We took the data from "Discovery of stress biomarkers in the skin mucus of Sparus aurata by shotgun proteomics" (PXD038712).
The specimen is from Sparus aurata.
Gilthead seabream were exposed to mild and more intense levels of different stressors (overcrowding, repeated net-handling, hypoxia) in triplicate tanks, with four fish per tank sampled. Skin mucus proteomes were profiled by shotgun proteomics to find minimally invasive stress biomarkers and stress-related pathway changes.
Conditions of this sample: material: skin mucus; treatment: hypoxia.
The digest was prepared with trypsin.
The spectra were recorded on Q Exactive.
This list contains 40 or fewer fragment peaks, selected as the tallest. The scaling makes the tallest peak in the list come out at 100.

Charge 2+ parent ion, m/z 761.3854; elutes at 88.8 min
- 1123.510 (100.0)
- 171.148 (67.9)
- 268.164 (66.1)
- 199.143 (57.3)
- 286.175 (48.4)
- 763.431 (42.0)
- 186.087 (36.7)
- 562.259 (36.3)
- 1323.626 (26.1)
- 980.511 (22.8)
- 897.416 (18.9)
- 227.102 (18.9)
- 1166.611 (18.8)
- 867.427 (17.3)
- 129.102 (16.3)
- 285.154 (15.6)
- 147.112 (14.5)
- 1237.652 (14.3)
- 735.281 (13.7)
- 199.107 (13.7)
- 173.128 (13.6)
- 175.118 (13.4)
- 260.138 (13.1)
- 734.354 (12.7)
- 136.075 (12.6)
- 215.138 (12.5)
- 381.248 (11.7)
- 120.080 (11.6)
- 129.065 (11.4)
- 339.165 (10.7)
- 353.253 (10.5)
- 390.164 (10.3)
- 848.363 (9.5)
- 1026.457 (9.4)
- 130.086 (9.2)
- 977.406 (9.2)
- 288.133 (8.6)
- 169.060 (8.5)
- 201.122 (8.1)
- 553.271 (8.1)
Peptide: VVSLPEYSEELEK
How sure: high
Modifications: none
Chemical formula: C68H108N14O25
Monoisotopic mass: 1520.7610 Da
Precursor error: -3.1 ppm
Matched intensity: 67%
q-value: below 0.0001
Source protein: Structural maintenance of chromosomes protein (SMC1A, A0A671XB76)
Protein's organism: Sparus aurata
Order not fixed by the main ion series: S8-E12
What each peak is:
- 1123.510 (100.0) [y9]
- 171.148 (67.9) [a2]
- 268.164 (66.1) [b3-18]
- 199.143 (57.3) [b2]
- 286.175 (48.4) [b3]
- 763.431 (42.0) [?]
- 186.087 (36.7) [?]
- 562.259 (36.3) [y9(2+)]
- 1323.626 (26.1) [y11]
- 980.511 (22.8) [?]
- 897.416 (18.9) [y7]
- 227.102 (18.9) [internal PE]
- 1166.611 (18.8) [?]
- 867.427 (17.3) [?]
- 129.102 (16.3) [y1-18]
- 285.154 (15.6) [?]
- 147.112 (14.5) [y1]
- 1237.652 (14.3) [?]
- 735.281 (13.7) [internal PEYSEE]
- 199.107 (13.7) [internal PE-28]
- 173.128 (13.6) [internal SL-28]
- 175.118 (13.4) [?]
- 260.138 (13.1) [?]
- 734.354 (12.7) [y6]
- 136.075 (12.6) [imm Y]
- 215.138 (12.5) [?]
- 381.248 (11.7) [b4-18]
- 120.080 (11.6) [?]
- 129.065 (11.4) [?]
- 339.165 (10.7) [?]
- 353.253 (10.5) [?]
- 390.164 (10.3) [internal PEY]
- 848.363 (9.5) [?]
- 1026.457 (9.4) [y8]
- 130.086 (9.2) [y1-17]
- 977.406 (9.2) [?]
- 288.133 (8.6) [?]
- 169.060 (8.5) [?]
- 201.122 (8.1) [internal SL]
- 553.271 (8.1) [?]